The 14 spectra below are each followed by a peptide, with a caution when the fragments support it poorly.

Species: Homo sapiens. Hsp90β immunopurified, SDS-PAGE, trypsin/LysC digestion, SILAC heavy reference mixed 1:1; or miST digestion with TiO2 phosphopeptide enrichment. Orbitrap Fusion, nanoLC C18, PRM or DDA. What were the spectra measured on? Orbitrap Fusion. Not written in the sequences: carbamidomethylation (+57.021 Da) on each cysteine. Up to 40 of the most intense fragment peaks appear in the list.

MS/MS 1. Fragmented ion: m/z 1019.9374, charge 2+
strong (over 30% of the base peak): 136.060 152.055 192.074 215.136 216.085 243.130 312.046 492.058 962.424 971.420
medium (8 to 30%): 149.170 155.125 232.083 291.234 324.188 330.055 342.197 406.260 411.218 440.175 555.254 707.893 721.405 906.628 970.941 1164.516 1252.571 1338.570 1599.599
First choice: none found

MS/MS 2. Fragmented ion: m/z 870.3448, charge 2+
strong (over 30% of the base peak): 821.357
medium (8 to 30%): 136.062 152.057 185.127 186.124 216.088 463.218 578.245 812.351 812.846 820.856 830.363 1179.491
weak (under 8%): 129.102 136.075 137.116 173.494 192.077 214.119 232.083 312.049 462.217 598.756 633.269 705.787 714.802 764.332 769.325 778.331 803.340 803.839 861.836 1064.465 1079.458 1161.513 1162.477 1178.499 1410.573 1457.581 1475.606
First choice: NVYS[Phospho]SSR[Label:13C(6)15N(4)]YDDYDR[Label:13C(6)15N(4)]
Conf.: 75%
Close rivals: NVYSS[Phospho]SR[Label:13C(6)15N(4)]YDDYDR[Label:13C(6)15N(4)] (prob. 10%); NVYSSS[Phospho]R[Label:13C(6)15N(4)]YDDYDR[Label:13C(6)15N(4)] (prob. 10%)
The peaks do not settle the modification site.
Organism: Homo sapiens
Annotation under the best match: immonium Y 136.08, y1 185.13, a2 186.12, b2 214.12, y3 463.22, y4 578.25, y9^2 598.76, y10-H3PO4^2 633.27, y11-H3PO4^2 714.80, y12-H3PO4^2 764.33, prec-H3PO4^2 821.36, prec-NH3^2 861.84, b9-H3PO4 1064.47, y9-H2O 1178.50, b10-H3PO4 1179.49, b12-H3PO4 1457.58

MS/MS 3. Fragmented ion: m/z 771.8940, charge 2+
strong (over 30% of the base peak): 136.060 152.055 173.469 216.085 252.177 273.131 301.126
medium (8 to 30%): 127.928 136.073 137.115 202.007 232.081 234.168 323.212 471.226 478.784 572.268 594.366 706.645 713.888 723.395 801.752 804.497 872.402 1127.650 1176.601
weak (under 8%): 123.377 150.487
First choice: HYGITS[Phospho]PISLAAPK[Label:13C(6)15N(2)]
Conf.: 95%
Close rivals: -
Chemical formula: C61[13C]6H108N15[15N]2O22P
Calculated monoisotopic mass: 1541.7734 Da
Organism: Homo sapiens
Annotation: immonium Y 136.07, y1-H2O 137.12, y2-H2O 234.17, y2 252.18, a2 273.13, b2 301.13, y3 323.21, b4 471.23, y6 594.37, y8 804.50

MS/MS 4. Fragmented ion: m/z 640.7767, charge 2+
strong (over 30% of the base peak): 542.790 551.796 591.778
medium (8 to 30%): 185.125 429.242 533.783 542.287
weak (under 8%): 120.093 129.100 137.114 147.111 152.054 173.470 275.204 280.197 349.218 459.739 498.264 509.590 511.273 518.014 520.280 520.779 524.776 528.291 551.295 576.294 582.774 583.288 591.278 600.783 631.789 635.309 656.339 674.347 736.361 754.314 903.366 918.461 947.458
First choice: R[Label:13C(6)15N(4)]LS[Phospho]THS[Phospho]PFR[Label:13C(6)15N(4)]
Conf.: 95%
Close rivals: -
Chemical formula: C36[13C]12H79N9[15N]8O19P2
Calculated monoisotopic mass: 1279.5379 Da
Organism: Homo sapiens
Annotation: y1 185.13, b2 280.20, b3-H3PO4 349.22, y3 429.24, y4-H3PO4 498.26, prec-H3PO4^2 591.78, prec-H2O^2 631.79, y5-H3PO4 635.31, y6-H3PO4 736.36, b6-H3PO4 754.31, y7-H3PO4 903.37

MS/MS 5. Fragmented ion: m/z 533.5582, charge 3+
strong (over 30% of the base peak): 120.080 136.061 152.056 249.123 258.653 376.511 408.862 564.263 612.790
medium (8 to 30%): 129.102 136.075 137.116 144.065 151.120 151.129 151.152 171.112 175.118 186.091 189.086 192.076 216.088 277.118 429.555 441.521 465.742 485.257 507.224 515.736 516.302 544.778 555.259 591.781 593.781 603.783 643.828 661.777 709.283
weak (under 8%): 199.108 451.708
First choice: FEPPQS[Phospho]DSDGQRR
Conf.: 70%
Close rivals: FEPPQSDS[Phospho]DGQRR (prob. 30%)
The peaks do not settle the modification site.
Organism: Homo sapiens
Annotation under the best match: immonium F 120.08, y1 175.12, a2 249.12, y4^2 258.65, b2 277.12, y11^3 441.52, y8-H3PO4^2 451.71, y9-H3PO4^2 515.74, y4 516.30, y10-H3PO4^2 564.26, y11-H3PO4^2 612.79, y11^2 661.78

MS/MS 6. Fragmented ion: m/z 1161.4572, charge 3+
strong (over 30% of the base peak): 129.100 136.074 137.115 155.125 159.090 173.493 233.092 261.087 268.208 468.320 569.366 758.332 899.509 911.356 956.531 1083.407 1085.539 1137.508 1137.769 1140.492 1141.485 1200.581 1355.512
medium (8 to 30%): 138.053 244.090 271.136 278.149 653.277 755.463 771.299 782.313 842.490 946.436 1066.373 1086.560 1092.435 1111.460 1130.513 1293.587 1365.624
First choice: QDR[Label:13C(6)15N(4)]ENEEGDTGNWYS[Phospho]S[Phospho]DEDEGGSSVTSILK[Label:13C(6)15N(2)]
Conf.: 85%
Close rivals: QDR[Label:13C(6)15N(4)]ENEEGDTGNWY[Phospho]SS[Phospho]DEDEGGSSVTSILK[Label:13C(6)15N(2)] (prob. 5%); QDR[Label:13C(6)15N(4)]ENEEGDTGNWY[Phospho]S[Phospho]SDEDEGGSSVTSILK[Label:13C(6)15N(2)] (prob. 5%)
The peaks do not settle the modification site.
Chemical formula: C122[13C]12H204N32[15N]6O66P2
Calculated monoisotopic mass: 3481.3475 Da
Organism: Homo sapiens
Annotation under the best match: immonium Y 136.07, y1-H2O 137.12, y1 155.13, immonium W 159.09, b2 244.09, y2 268.21, y4 468.32, y5 569.37, b5 653.28, y7 755.46, b13^2 771.30, b6 782.31, y8 842.49, y9 899.51, b7 911.36, y10 956.53, b9-NH3 1066.37, b9 1083.41, y12 1200.58, b12 1355.51

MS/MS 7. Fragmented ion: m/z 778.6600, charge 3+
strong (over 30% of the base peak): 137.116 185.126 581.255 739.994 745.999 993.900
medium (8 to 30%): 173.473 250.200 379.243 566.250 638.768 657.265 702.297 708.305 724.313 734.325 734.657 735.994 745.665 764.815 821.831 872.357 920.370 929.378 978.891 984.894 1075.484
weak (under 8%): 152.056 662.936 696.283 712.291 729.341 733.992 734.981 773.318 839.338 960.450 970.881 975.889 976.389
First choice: LK[Label:13C(6)15N(2)]ENTNHDDS[Phospho]SR[Label:13C(6)15N(4)]DSYSSDR[Label:13C(6)15N(4)]
Conf.: 55%
Close rivals: LK[Label:13C(6)15N(2)]ENTNHDDSS[Phospho]R[Label:13C(6)15N(4)]DSYSSDR[Label:13C(6)15N(4)] (prob. 40%)
The peaks do not settle the modification site.
Organism: Homo sapiens
Annotation under the best match: y1 185.13, b2 250.20, b3 379.24, y10-H3PO4^2 581.26, y11-H3PO4^2 638.77, y12-H3PO4^2 696.28, y6 724.31, prec-H3PO4^3 746.00, y13-H3PO4^2 764.82, y14-H3PO4^2 821.83, y7 839.34, y15-H3PO4^2 872.36, y16-H3PO4^2 929.38, b8 960.45, y17-H3PO4^2 993.90, b9 1075.48

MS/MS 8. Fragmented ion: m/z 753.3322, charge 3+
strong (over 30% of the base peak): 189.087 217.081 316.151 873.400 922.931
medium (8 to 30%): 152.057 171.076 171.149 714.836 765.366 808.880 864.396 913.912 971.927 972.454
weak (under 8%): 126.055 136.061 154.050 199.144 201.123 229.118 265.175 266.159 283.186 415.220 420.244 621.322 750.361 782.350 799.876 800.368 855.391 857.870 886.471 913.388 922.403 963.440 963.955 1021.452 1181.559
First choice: SEVVESTTES[Phospho]QDK[Label:13C(6)15N(2)]ENSHQK[Label:13C(6)15N(2)]
Conf.: 60%
Close rivals: SEVVESTT[Phospho]ESQDK[Label:13C(6)15N(2)]ENSHQK[Label:13C(6)15N(2)] (prob. 30%); SEVVEST[Phospho]TESQDK[Label:13C(6)15N(2)]ENSHQK[Label:13C(6)15N(2)] (prob. 5%)
The peaks do not settle the modification site.
Organism: Homo sapiens
Annotation under the best match: int VV-CO 171.15, a2 189.09, int VV 199.14, int EV-CO 201.12, b2 217.08, int EV 229.12, y2-H2O 265.18, y2-NH3 266.16, y2 283.19, b3 316.15, b4 415.22, y3 420.24, y5 621.32, y12-H3PO4^2 714.84, y6 750.36, y13-H3PO4^2 765.37, y14-H3PO4^2 808.88, y14^2 857.87, y15-H3PO4^2 873.40, y7 886.47, y15-H2O^2 913.39, y16-H3PO4^2 922.93, y16^2 971.93, y17^2 1021.45

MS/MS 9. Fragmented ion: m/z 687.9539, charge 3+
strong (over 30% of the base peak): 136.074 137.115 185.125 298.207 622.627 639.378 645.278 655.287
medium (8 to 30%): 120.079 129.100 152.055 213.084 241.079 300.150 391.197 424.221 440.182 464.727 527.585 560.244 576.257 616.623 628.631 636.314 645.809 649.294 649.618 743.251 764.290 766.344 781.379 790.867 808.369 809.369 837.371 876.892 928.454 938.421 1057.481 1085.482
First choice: LGDMR[Label:13C(6)15N(4)]NS[Phospho]ATFK[Label:13C(6)15N(2)]S[Phospho]FEDR[Label:13C(6)15N(4)]
Conf.: 90%
Close rivals: LGDMR[Label:13C(6)15N(4)]NSAT[Phospho]FK[Label:13C(6)15N(2)]S[Phospho]FEDR[Label:13C(6)15N(4)] (prob. 5%)
The peaks do not settle the modification site.
Chemical formula: C61[13C]18H126N14[15N]10O33P2S
Calculated monoisotopic mass: 2060.8422 Da
Organism: Homo sapiens
Annotation under the best match: immonium F 120.08, y1 185.13, y2 300.15, y6-H3PO4^2 391.20, y6^2 440.18, y7-H3PO4^2 464.73, y4 576.26, y5-H3PO4 645.28, prec-H3PO4^3 655.29, y5 743.25, b7-H3PO4 766.34, y6-H3PO4 781.38, y7-H3PO4 928.45, b9-H3PO4 938.42, b10-H3PO4 1085.48

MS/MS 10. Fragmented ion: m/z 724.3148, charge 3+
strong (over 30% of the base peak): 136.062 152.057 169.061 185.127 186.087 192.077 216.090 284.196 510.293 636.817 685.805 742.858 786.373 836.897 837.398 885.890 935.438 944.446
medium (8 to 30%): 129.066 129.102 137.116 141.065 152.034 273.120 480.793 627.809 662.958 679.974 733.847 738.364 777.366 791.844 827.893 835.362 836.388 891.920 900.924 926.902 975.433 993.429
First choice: GQSQTSPDHR[Label:13C(6)15N(4)]SDTSS[Phospho]PEVR[Label:13C(6)15N(4)]
Conf.: 65%
Close rivals: GQSQTSPDHR[Label:13C(6)15N(4)]SDTS[Phospho]SPEVR[Label:13C(6)15N(4)] (prob. 20%); GQSQTSPDHR[Label:13C(6)15N(4)]S[Phospho]DTSSPEVR[Label:13C(6)15N(4)] (prob. 10%); GQSQTSPDHR[Label:13C(6)15N(4)]SDT[Phospho]SSPEVR[Label:13C(6)15N(4)] (prob. 5%)
The peaks do not settle the modification site.
Organism: Homo sapiens
Annotation under the best match: b2-NH3 169.06, y1 185.13, b2 186.09, b3 273.12, y2 284.20, y4 510.29, y11-H3PO4^2 636.82, y11^2 685.81, y13-H3PO4^2 742.86, y14-H3PO4^2 786.37, y13^2 791.84, y14^2 835.36, y15-H3PO4^2 836.90, y15-H3PO4^2 M+1 837.40, y15^2 885.89, y16-H3PO4^2 900.92, y17-H3PO4^2 944.45, y17^2 993.43

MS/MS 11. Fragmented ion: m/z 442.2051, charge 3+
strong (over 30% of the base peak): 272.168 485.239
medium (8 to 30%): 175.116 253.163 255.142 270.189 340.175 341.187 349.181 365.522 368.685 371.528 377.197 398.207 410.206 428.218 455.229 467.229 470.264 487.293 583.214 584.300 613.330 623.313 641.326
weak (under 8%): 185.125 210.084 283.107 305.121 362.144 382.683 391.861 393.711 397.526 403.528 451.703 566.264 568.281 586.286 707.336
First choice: IRAENGTGSS[Phospho]PR
Conf.: 95%
Close rivals: -
Chemical formula: C49H86N19O22P
Calculated monoisotopic mass: 1323.5932 Da
Organism: Homo sapiens
Annotation: y1 175.12, b2-NH3 253.16, y2-NH3 255.14, b2 270.19, y2 272.17, y5-H2O^2 283.11, y3-H3PO4 341.19, y7-H2O^2 362.14, y4-H3PO4 428.22, b4 470.26, y5-H3PO4 485.24, y5 583.21, b5 584.30, y6-H3PO4 586.29, a6 613.33, b6-H2O 623.31, b6 641.33

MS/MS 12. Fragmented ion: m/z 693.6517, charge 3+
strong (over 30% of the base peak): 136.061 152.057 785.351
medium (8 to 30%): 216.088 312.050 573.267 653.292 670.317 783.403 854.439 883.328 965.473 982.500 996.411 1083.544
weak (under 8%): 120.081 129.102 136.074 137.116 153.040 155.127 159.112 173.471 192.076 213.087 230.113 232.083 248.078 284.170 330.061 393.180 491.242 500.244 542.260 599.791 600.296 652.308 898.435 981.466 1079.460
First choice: R[Label:13C(6)15N(4)]SYSS[Phospho]PDITQAIQEEEK[Label:13C(6)15N(2)]
Conf.: 70%
Close rivals: R[Label:13C(6)15N(4)]SYS[Phospho]SPDITQAIQEEEK[Label:13C(6)15N(2)] (prob. 20%); R[Label:13C(6)15N(4)]S[Phospho]YSSPDITQAIQEEEK[Label:13C(6)15N(2)] (prob. 10%)
The peaks do not settle the modification site.
Organism: Homo sapiens
Annotation under the best match: immonium Y 136.07, y1-H2O 137.12, y1 155.13, int PD 213.09, int TQ 230.11, y2 284.17, b7-H3PO4^2 393.18, b9-H3PO4^2 500.24, y4 542.26, b5-H3PO4 573.27, b11-H3PO4^2 599.79, b11-H3PO4^2 M+1 600.30, y5-H2O 652.31, y5-NH3 653.29, y5 670.32, y6 783.40, b7-H3PO4 785.35, y7 854.44, b7 883.33, b8-H3PO4 898.44, y8-NH3 965.47, y8 982.50, b8 996.41, b9-H2O 1079.46, y9 1083.54

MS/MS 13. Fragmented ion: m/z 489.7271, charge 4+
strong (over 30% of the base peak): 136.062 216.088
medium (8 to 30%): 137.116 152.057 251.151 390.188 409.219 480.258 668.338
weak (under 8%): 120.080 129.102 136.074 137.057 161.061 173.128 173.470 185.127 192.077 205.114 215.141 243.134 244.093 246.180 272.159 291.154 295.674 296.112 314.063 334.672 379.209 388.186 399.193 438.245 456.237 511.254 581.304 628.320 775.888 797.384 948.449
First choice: LHQLSGS[Phospho]DQLESTAHSR[Label:13C(6)15N(4)]
Conf.: 55%
Close rivals: LHQLS[Phospho]GSDQLESTAHSR[Label:13C(6)15N(4)] (prob. 45%)
The peaks do not settle the modification site.
Organism: Homo sapiens
Annotation under the best match: y1 185.13, y3^2 205.11, b2 251.15, y2 272.16, y5^2 291.15, y6^2 334.67, b3 379.21, y7-H2O^2 390.19, y7^2 399.19, y3 409.22, y4 480.26, y9-NH3^2 511.25, y5 581.30, y6 668.34, y7 797.38, b9-H3PO4 948.45

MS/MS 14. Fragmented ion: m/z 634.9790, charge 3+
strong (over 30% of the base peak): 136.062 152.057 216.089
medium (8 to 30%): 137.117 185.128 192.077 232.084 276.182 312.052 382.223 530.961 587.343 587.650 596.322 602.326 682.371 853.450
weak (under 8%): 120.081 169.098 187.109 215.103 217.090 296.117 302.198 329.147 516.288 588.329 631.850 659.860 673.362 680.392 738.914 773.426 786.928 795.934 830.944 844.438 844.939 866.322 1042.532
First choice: VDNLTYR[Label:13C(6)15N(4)]TS[Phospho]PDSLR[Label:13C(6)15N(4)]R[Label:13C(6)15N(4)]
Conf.: 90%
Close rivals: VDNLTYR[Label:13C(6)15N(4)]T[Phospho]SPDSLR[Label:13C(6)15N(4)]R[Label:13C(6)15N(4)] (prob. 10%)
The peaks do not settle the modification site.
Chemical formula: C57[13C]18H126N13[15N]12O29P
Calculated monoisotopic mass: 1901.9139 Da
Organism: Homo sapiens
Annotation under the best match: y1 185.13, a2 187.11, b2 215.10, y4^2 276.18, b3 329.15, y6^2 382.22, prec-H3PO4^3 602.33, y10-H3PO4^2 631.85, y11-H3PO4^2 682.37, y12-H3PO4^2 738.91, y13-H3PO4^2 795.93, y14-H3PO4^2 853.45, b9-H3PO4 1042.53